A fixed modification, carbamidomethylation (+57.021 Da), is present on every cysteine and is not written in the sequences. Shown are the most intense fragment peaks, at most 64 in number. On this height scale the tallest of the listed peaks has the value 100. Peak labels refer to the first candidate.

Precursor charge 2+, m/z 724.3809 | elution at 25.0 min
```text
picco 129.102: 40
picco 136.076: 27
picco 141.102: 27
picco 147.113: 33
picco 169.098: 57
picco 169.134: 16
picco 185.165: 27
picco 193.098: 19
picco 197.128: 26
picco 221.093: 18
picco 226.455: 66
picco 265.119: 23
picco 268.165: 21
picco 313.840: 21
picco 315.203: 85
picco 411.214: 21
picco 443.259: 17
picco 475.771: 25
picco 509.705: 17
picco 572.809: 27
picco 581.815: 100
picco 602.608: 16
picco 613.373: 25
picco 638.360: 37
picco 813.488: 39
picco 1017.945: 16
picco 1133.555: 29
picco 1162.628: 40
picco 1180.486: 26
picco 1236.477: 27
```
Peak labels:
m/z 129.102: y1-H2O+
m/z 141.102: int(AP-CO)
m/z 147.113: y1+
m/z 169.098: int(AP)
m/z 315.203: y3+
m/z 443.259: y5+
m/z 475.771: y10++
m/z 572.809: y12-H2O++
m/z 581.815: y12++
m/z 613.373: y7+
m/z 638.360: y13++
m/z 813.488: y9+
m/z 1133.555: b12+
m/z 1162.628: y12+
Possible identities:
* GDIPDHSIAVGAPAK	high
Modifications: none | Calculated monoisotopic mass: 1446.7467 Da | Precursor error: +0.4 ppm

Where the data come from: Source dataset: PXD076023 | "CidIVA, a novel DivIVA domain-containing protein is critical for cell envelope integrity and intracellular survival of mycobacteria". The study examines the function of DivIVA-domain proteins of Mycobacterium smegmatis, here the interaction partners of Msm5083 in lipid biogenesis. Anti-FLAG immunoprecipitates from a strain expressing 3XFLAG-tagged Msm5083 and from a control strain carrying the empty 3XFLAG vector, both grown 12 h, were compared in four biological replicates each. Experimental condition: organism: Mycobacterium smegmatis; material: cell lysate immunoprecipitate; treatment: anti-FLAG pull-down; time: 12 h growth. enzyme=trypsin. Mass spectrometer orbitrap, fragmentation HCD.